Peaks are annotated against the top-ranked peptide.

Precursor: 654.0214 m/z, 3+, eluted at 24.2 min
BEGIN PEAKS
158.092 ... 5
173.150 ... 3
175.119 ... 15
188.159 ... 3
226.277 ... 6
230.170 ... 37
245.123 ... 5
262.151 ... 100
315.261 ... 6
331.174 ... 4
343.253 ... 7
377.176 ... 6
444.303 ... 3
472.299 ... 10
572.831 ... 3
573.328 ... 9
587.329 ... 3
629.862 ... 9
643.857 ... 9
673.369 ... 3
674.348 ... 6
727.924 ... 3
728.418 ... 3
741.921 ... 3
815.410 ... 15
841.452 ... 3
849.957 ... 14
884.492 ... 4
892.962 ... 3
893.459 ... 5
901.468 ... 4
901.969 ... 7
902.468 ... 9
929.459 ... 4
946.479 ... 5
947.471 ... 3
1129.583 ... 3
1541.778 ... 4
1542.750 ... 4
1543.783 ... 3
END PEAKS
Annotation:
- 175.119: y1 +R
- 262.151: y2 +S
- 377.176: y3 +N[+0.9840]
- 674.348: y6 +PVT
- 573.328: y8++ +NK[+229.1629]
- 343.253: b1 +[+229.1629]-L
- 472.299: b2 +E
- 815.410: b5 +NND
- 929.459: b6 +N
- 643.857: b7++ +K[+229.1629]
- 741.921: b9++ +PV
- 849.957: b11++ +TN[+0.9840]
- 158.092: y1-NH3
- 245.123: y2-NH3
- 841.452: b11-NH3++
- 315.261: a1
- 444.303: a2
- 230.170: tag ion
First choice: [+229.1629]-LENNDNK[+229.1629]PVTN[+0.9840]SR (prob. 0.99)
Modifications: a TMT 6/10/11-plex tag on the N-terminus, a TMT 6/10/11-plex tag on K7 and deamidation on N11
Chemical formula: C76[13C]8H140N22[15N]2O29
Monoisotopic mass: 1959.0427 Da
Error: -0.2 ppm
Bond coverage: 9 of 12
Residues whose order the peaks leave open: N3-D5, P8-V9

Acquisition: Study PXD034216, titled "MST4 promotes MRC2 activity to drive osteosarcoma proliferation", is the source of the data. Origin (species): Homo sapiens. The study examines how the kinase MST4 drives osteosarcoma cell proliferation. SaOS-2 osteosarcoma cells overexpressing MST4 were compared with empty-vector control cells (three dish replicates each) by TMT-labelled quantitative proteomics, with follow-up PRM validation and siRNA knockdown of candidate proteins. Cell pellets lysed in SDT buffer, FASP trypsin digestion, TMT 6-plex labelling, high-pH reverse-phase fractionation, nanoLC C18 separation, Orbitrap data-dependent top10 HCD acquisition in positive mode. Sample details: strain: SaOS-2; material: osteosarcoma cells; tmt mix: MST4 overexpression and empty vector control, three replicates each. Peptides were produced with trypsin as the protease. Measured on Orbitrap Fusion (HCD).